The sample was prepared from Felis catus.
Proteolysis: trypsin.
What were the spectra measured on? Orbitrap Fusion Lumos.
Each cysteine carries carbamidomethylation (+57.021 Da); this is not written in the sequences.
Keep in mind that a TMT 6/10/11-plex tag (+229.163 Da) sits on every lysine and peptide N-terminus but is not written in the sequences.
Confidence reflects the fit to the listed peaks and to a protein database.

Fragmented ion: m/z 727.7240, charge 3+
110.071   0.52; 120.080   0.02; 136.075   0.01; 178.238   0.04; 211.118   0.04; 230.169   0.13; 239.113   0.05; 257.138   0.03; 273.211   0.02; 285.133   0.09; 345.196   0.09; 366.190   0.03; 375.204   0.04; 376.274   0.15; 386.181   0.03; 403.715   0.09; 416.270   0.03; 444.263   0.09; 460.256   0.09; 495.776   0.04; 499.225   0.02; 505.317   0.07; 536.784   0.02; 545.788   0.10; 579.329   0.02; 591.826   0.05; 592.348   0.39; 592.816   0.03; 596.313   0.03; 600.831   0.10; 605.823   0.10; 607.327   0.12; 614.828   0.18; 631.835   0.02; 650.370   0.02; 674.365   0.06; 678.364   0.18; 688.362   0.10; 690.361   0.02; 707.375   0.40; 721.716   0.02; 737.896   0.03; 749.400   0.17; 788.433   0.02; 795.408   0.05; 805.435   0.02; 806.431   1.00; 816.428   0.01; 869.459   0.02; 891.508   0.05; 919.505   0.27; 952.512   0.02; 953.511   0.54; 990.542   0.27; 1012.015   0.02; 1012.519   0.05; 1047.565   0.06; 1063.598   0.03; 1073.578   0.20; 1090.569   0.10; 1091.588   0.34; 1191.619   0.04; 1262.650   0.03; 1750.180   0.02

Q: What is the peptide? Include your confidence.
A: DVYAAGIATHFVDSEK (prob. 99%)

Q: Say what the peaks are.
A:
110.071: H immonium
120.080: F immonium
136.075: Y immonium
211.118: TH-CO internal
230.169: cleaved tag
239.113: TH internal
257.138: HF-CO internal
285.133: HF internal
345.196: b1
376.274: y1
386.181: THF internal
416.270: a2
444.263: b2
499.225: HFVD internal
505.317: y2
536.784: y7-H2O^2
545.788: y7^2
579.329: a3
592.348: y3
596.313: y8^2
605.823: b10-H2O^2
607.327: b3
614.828: b10^2
631.835: y9^2
650.370: a4
678.364: b4
688.362: b11^2
707.375: y4
721.716: prec-H2O^3
737.896: b12^2
749.400: b5
788.433: y5-H2O
795.408: b13^2
869.459: y14^2
891.508: a7
919.505: b7
953.511: y6
990.542: b8
1063.598: a9
1073.578: b9-H2O
1090.569: y7
1091.588: b9
1191.619: y8
1262.650: y9

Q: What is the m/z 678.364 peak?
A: The peak at m/z 678.364 comes from b4, that is, the first 4 residues (DVYA), charge 1+.

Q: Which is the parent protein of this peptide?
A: 3-hydroxyisobutyryl-CoA hydrolase (HIBCH, A0ABI7ZCK7), residues 206 to 221.

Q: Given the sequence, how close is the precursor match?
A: The error is -0.8 ppm, given a calculated m/z of 727.7246.